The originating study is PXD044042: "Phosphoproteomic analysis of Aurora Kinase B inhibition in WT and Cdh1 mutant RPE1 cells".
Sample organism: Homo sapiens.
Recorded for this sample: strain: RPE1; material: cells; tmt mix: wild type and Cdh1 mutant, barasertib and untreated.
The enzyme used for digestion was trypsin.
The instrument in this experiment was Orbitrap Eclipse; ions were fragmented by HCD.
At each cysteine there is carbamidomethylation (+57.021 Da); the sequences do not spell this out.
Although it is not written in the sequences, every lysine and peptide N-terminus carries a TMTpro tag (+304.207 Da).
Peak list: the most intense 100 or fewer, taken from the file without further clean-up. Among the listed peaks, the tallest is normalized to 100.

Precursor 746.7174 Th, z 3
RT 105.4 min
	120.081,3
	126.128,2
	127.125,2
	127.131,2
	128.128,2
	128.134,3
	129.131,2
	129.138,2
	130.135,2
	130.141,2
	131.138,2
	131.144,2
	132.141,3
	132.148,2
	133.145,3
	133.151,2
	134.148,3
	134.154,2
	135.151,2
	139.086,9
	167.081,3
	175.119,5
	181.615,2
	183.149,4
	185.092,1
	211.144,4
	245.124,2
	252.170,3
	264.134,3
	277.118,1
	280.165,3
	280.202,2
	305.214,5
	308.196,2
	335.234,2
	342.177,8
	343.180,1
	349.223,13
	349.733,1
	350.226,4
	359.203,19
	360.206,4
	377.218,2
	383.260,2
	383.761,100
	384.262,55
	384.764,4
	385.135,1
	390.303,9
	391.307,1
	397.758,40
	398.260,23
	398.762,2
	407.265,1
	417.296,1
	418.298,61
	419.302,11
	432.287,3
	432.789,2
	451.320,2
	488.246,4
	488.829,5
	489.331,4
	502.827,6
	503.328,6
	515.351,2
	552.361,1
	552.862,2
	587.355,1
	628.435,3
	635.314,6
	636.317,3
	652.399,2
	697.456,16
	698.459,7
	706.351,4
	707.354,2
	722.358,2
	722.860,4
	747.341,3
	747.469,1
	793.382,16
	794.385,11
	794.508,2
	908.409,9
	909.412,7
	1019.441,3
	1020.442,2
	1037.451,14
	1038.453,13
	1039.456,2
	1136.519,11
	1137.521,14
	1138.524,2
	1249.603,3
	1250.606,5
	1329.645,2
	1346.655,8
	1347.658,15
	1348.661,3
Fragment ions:
* 418.298 = b1
* 359.203 = y3
* 697.456 = b4-H3PO4
* 793.382 = y7
* 1037.451 = y9
* 1137.521 = y10 M+1
* 1038.453 = y9 M+1
* 1136.519 = y10
* 419.302 = b1 M+1
* 794.385 = y7 M+1
* 908.409 = y8
* 390.303 = a1
* 342.177 = y3-NH3
* 1346.655 = y12
* 698.459 = b4-H3PO4 M+1
* 909.412 = y8 M+1
* 635.314 = y5
* 175.119 = y1
* 1250.606 = y11 M+1
* 305.214 = cleaved tag
* 183.149 = PL-CO internal
* 706.351 = y6
* 488.246 = y4
* 360.206 = y3 M+1
* 211.144 = PL internal
* 1249.603 = y11
* 167.081 = PS-H2O internal
* 636.317 = y5 M+1
* 128.134 = reporter ion
* 132.141 = reporter ion
* 1019.441 = y9-H2O
* 133.145 = reporter ion
* 120.081 = imm. F
* 628.435 = b3
* 134.148 = reporter ion
* 132.148 = reporter ion
* 127.131 = reporter ion
* 129.131 = reporter ion
* 131.138 = reporter ion
* 131.144 = reporter ion
* 130.135 = reporter ion
* 128.128 = reporter ion
* 1020.442 = y9-H2O M+1
* 133.151 = reporter ion
* 134.154 = reporter ion
* 707.354 = y6 M+1
* 135.151 = reporter ion
* 127.125 = reporter ion
* 130.141 = reporter ion
* 126.128 = reporter ion
* 129.138 = reporter ion
* 1138.524 = y10 M+2
* 308.196 = PPL internal
* 1039.456 = y9 M+2
* 515.351 = b2
* 722.358 = y13++
* 245.124 = y2-NH3
* 794.508 = b5-H3PO4
* 343.180 = y3-NH3 M+1
* 391.307 = a1 M+1
* 407.265 = PPLV internal
* 185.092 = PS internal
* 277.118 = FE internal
Proposed sequence: LPLS[+79.9663]PPLVEDSAFEPSR (prob. 99%)
Modifications: phosphorylation on S4 | Chemical formula: C92[13C]7H158N21[15N]2O33P | Calculated mass: 2237.1306 Da | Cleavages seen: 15 of 16 | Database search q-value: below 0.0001 | Species: Homo sapiens | Observed mass: 2237.130 Da | Residues the ladder does not order: P15-S16